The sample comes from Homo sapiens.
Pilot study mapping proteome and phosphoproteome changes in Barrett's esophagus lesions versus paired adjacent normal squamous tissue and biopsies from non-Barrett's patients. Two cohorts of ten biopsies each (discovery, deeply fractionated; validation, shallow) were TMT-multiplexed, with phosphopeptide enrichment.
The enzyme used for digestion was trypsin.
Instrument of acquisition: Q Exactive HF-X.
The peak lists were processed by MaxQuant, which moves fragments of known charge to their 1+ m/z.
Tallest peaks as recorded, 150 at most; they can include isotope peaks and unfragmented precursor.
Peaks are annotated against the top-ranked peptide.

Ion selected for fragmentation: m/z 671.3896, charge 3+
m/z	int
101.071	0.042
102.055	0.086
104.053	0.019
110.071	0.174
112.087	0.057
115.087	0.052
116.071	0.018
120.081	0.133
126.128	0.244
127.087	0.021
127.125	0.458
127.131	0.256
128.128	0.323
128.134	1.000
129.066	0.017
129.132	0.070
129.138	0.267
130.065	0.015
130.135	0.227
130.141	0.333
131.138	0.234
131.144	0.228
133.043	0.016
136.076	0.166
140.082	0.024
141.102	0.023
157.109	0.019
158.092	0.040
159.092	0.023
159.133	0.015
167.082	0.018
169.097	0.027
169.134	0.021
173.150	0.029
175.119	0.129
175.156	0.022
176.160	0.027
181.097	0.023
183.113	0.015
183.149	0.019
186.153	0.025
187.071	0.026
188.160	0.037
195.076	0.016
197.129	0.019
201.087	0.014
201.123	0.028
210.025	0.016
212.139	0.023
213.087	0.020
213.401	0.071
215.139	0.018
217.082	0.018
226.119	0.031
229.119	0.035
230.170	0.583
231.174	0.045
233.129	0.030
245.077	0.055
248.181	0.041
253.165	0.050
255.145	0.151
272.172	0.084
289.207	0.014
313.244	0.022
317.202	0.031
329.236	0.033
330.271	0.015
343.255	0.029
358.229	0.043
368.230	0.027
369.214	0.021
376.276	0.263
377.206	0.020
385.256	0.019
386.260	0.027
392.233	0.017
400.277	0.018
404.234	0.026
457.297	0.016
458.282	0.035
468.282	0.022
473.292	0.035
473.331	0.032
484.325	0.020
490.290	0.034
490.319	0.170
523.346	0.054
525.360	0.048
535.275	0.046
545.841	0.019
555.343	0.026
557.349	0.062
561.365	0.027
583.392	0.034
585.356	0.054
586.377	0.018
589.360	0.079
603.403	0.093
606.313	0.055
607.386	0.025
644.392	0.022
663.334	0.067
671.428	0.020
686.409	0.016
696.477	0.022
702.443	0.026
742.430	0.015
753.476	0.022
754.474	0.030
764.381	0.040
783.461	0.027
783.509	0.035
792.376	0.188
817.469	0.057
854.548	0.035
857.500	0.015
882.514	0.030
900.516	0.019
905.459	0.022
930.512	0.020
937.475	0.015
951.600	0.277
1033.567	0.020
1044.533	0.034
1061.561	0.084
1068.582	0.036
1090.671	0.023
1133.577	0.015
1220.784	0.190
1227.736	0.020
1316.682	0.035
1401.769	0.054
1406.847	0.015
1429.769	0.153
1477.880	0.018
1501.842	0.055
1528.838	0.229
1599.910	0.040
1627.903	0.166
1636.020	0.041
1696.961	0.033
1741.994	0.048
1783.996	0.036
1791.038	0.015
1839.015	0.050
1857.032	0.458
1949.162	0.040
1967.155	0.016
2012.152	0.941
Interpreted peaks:
- y1, 175.119
- y2, 272.172
- y3, 385.256
- y4, 484.325
- y5, 583.392
- y6, 696.477
- y7, 783.509
- y8, 854.548
- y9, 951.600
- y11, 1220.784
- y13, 1406.847
- y14, 1477.880
- b1, 317.202
- b2, 404.234
- b3, 535.275
- b4, 606.313
- b5, 663.334
- b6, 792.376
- b7, 905.459
- b8, 1061.561
- b11, 1316.682
- b12, 1429.769
- b13, 1528.838
- b14, 1627.903
- y1-18, 157.109
- y1-17, 158.092
- y2-17, 255.145
- y3-17, 368.230
- y10-17, 1090.671
- y10-17(2+), 545.841
- b8-17, 1044.533
- a1, 289.207
- a6, 764.381
- a8, 1033.567
- a12, 1401.769
- a14, 1599.910
- p, 2012.152
- int(PASL), 369.214
- int(PASLV), 468.282
- immonium E, 102.055
- immonium M, 104.053
- immonium R-17, 112.087
- tag ion, 230.170
- reporter, 126.128
- reporter, 127.125
- reporter, 127.131
- reporter, 128.128
- reporter, 128.134
- reporter, 129.132
- reporter, 129.138
- reporter, 130.135
- reporter, 130.141
- reporter, 131.138
- reporter, 131.144
- tag ion+i, 231.174
Leading candidate: [TMT6plex]-SSMAGELRPASLVVLPR
Confidence: 0.99
Chemical formula: C85[13C]4H155N24[15N]O25S
Calculated monoisotopic mass: 2011.1451 Da
Precursor error: +0.9 ppm
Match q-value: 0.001
Source protein: D-glutamate cyclase, mitochondrial (DGLUCY, Q7Z3D6)
Protein positions: 30-46
Observed mass: 2011.147 Da
Order taken from the database: none